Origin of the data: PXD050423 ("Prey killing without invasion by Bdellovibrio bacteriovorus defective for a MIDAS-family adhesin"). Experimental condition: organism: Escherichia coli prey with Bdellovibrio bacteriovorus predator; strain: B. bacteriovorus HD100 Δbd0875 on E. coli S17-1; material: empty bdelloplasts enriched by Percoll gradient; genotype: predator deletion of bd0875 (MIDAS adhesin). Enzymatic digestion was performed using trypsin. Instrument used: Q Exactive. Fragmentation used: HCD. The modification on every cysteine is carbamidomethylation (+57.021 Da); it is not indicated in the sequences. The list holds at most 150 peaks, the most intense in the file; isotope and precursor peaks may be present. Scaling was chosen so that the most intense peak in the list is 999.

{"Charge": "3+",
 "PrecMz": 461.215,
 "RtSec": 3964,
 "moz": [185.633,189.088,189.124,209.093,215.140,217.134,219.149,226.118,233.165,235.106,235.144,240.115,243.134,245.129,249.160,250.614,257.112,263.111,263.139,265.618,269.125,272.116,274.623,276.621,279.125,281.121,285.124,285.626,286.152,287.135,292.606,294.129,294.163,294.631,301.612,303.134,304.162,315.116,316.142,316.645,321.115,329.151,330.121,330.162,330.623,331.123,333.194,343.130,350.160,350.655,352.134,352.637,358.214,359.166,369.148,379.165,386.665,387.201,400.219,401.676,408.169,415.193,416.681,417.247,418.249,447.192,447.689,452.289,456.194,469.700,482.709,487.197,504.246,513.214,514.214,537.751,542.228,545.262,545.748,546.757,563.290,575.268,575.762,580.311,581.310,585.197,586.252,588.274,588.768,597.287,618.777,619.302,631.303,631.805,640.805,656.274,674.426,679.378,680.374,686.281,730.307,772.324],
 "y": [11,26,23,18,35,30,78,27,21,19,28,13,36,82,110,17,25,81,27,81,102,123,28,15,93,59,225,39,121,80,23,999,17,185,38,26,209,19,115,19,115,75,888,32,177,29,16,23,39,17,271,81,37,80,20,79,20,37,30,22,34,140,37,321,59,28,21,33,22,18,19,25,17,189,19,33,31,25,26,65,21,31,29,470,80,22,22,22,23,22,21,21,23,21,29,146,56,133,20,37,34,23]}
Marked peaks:
304.162 y2 +ER
417.247 y3 +I
580.311 y4 +Y
679.378 y5 +V
416.681 y6^2 +D(+37.95)
546.757 y8^2 +FL
597.287 y9^2 +T
189.088 b2 +TS
286.152 y2-H2O
287.135 y2-NH3
400.219 y3-NH3
563.290 y4-NH3
408.169 y6-NH3^2
537.751 y8-H2O^2
588.274 y9-H2O^2
588.768 y9-NH3^2
418.249 y3 isotope
581.310 y4 isotope
Proposed peptide: TSTFLDVYIER with a calcium ion in place of two protons (+37.947 Da); the site is not settled (0.90)